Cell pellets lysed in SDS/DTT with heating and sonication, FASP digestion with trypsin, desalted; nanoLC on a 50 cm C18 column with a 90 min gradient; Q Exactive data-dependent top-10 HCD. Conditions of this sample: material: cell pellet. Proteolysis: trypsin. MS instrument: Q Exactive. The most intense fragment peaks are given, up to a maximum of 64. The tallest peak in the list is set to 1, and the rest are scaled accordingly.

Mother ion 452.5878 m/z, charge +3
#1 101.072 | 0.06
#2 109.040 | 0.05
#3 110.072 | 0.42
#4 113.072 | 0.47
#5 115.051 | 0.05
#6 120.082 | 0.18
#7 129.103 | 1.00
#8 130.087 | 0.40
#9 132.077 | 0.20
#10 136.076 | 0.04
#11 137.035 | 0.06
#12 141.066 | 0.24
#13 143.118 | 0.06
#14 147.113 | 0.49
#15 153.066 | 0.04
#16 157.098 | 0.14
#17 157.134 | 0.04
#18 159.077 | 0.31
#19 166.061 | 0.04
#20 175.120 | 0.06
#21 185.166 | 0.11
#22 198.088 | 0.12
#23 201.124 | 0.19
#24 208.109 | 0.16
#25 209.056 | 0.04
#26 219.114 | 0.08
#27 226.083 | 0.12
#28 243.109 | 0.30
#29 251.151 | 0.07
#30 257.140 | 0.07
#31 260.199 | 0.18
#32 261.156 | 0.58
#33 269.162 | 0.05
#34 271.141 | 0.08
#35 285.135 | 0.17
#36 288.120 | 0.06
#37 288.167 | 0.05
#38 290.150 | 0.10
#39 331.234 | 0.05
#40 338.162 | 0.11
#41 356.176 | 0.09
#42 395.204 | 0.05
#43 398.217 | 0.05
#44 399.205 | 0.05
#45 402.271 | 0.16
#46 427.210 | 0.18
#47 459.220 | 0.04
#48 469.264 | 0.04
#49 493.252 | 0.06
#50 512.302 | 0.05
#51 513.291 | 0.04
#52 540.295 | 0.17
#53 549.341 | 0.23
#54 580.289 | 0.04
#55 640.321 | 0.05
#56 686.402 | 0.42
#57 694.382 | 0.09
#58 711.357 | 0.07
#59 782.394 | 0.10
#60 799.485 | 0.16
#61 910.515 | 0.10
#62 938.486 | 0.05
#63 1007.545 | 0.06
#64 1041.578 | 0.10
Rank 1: GTGVNQIHFAALK [very strong, 99%]
Modifications: none
Elemental formula: C61H98N18O17
Calculated mass: 1354.7357 Da
Explained intensity: 54%
Cleavages seen: 9 of 12
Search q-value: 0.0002
From protein: PF03932 family protein CutC (cutC, A0AA87TE47)
Location: 194-206
Fragment ions: 101.07 is immonium Q | 110.07 is immonium H | 120.08 is immonium F | 129.10 is y1-H2O | 130.09 is y1-NH3 | 141.07 is b2-H2O | 147.11 is y1 | 159.08 is b2 | 198.09 is b3-H2O | 260.20 is y2 | 271.14 is int. GVN | 290.15 is int. FAA | 331.23 is y3 | 395.20 is b8-H2O++ | 398.22 is int. IHF | 402.27 is y4 | 427.21 is int. HFAA | 493.25 is int. NQIH | 549.34 is y5 | 686.40 is y6 | 799.49 is y7 | 910.52 is y8-NH3 | 1041.58 is y9